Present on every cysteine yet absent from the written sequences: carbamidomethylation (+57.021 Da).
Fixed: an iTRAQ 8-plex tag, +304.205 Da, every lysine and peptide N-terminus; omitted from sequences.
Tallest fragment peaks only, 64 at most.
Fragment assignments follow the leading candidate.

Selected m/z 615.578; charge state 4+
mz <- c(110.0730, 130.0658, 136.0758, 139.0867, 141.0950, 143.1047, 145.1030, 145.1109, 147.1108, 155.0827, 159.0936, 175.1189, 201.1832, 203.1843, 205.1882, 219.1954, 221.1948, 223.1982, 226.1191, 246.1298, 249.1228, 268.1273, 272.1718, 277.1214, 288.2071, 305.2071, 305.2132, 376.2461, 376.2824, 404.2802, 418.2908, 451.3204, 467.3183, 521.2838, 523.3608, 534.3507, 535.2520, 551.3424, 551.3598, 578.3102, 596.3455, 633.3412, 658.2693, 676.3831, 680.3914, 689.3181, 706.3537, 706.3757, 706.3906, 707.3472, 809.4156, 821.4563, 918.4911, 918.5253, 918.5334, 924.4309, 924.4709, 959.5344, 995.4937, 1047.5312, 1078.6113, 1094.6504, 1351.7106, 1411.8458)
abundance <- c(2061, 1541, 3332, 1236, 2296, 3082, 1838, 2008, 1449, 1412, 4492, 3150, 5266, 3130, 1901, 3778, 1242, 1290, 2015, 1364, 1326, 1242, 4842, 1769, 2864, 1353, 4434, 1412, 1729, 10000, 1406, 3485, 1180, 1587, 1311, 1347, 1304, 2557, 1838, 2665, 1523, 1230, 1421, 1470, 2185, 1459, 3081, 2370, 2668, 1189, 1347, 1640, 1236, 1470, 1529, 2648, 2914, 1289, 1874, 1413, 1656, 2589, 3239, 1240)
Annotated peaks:
immonium W 159.0936
y1 175.1189
intact tag 305.2132
a1 376.2824
b1 404.2802
a2 523.3608
b2 551.3424
b3 680.3914
b5 924.4709
b6 995.4937
y6 1078.6113
y8 1351.7106
Candidates: {"VFEEDALSWEDKLNR": "99%"}
Modifications: only the fixed ones
Molecular formula: C96[13C]14H171N27[15N]2O34
Explained intensity: 28%
Protein match: AAA+ ATPase domain-containing protein (DYNC1H1, A0ABI7XU61)
Measured neutral mass: 2458.283 Da
Residues the ladder does not order: E4-D5, S8-W9, E10-N14

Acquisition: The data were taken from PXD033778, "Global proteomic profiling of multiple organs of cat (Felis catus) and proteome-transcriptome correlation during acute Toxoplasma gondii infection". Sample source (organism): Felis catus. Cleaved with trypsin. Run on TripleTOF 5600.